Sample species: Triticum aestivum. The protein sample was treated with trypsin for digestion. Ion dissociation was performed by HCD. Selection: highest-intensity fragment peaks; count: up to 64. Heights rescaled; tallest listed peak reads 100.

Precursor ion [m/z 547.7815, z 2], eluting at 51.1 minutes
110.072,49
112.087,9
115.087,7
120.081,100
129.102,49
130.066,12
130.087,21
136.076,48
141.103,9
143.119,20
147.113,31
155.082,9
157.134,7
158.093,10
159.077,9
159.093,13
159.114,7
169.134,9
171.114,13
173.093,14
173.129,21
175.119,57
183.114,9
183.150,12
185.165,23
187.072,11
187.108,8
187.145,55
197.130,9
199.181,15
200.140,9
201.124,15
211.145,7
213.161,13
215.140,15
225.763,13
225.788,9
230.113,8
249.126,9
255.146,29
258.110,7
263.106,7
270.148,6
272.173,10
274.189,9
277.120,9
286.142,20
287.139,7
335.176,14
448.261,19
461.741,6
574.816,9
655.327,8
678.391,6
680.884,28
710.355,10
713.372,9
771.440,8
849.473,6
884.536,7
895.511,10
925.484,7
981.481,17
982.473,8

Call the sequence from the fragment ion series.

Precursor at m/z 547.7815 and 2+, hence neutral mass 1093.548 Da.

In the y series, reading runs from the C-terminus and begins at water plus a proton (19.018):
y1 147.113: +128.095 = K
y3 335.176: +188.063 = tentatively G + M, or S + T, order unknown
y4 448.261: +113.085 = L/I
y6 710.355: +262.094 = tentatively D + F, or M + M, order unknown
y 981.481: +271.126 = tentatively D + R, order unknown
The last y ion falls 113.07 short of MH+, which corresponds to L/I

We read the b series from the N-terminus, starting from a proton (1.007):
b2 171.114: +170.107 = tentatively A + V, or G + L/I, order unknown
b3 286.142: +115.028 = D

From b 171.114, y 981.481 and the neutral mass: 57.03 = G
From b 286.142, y 710.355 and the neutral mass: 99.07 = V

Combined: LGDV{262.094}L{188.063}K. These steps give only the mass of each gap. L = Leu or Ile.

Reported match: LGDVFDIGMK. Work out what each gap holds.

FD accounts for the 262.094 gap (calc. 262.095).
GM accounts for the 188.063 gap (calc. 188.062).
Whole peptide: calculated 1093.548 Da, measured 1093.548.

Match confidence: near certain
Peak annotations:
147.113: y1
335.176: y3
448.261: y4
710.355: y6
981.481: y9
171.114: b2
286.142: b3
129.102: y1-H2O
130.087: y1-NH3
143.119: a2
120.081: Imm-F